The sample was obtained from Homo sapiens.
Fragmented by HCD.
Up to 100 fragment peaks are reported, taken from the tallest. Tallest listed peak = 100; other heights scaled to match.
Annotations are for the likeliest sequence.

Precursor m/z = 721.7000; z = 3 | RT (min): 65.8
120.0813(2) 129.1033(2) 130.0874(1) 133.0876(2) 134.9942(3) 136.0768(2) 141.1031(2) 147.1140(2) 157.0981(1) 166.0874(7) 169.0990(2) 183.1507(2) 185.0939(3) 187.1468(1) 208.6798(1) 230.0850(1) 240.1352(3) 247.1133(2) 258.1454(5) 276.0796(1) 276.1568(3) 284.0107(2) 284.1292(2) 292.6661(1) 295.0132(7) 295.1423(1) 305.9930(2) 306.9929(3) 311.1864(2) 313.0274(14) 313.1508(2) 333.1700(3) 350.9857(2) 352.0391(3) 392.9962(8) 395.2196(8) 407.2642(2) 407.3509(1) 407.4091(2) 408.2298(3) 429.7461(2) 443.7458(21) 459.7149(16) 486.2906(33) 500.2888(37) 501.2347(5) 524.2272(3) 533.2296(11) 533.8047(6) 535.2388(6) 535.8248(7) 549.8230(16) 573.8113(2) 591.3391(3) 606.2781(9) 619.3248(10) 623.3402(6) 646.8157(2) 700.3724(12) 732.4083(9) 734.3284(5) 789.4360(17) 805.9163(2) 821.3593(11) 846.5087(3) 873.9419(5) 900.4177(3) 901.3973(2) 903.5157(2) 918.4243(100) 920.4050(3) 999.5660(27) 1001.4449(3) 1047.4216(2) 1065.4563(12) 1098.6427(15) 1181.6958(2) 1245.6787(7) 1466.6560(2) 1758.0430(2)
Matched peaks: 147.1140 [y1], 276.1568 [y2], 535.2388 [y5], 606.2781 [y6], 734.3284 [y7], 918.4243 [y9], 459.7149 [y9(2+)], 1065.4563 [y10], 533.2296 [y10(2+)], 169.0990 [b2], 240.1352 [b3], 619.3248 [b6], 732.4083 [b7], 789.4360 [b8], 395.2196 [b8(2+)], 443.7458 [b9(2+)], 999.5660 [b10], 500.2888 [b10(2+)], 1098.6427 [b11], 549.8230 [b11(2+)], 1245.6787 [b12], 623.3402 [b12(2+)], 129.1033 [y1-H2O], 130.0874 [y1-NH3], 258.1454 [y2-H2O], 900.4177 [y9-H2O], 901.3973 [y9-NH3], 501.2347 [y10-CH4SO(2+)], 524.2272 [y10-H2O(2+)], 141.1031 [a2], 700.3724 [prec-CH4SO(3+)], 157.0981 [int PS-CO], 185.0939 [int PS], 247.1133 [int VM(ox)], 295.1423 [int PSQ-H2O], 313.1508 [int PSQ]
Interpretation: PAALHELGPLVM(ox)PSQAGSDEK
Estimated probability: 99%
Error: +4.8 ppm; Share of listed intensity explained: 70%; Organism: Homo sapiens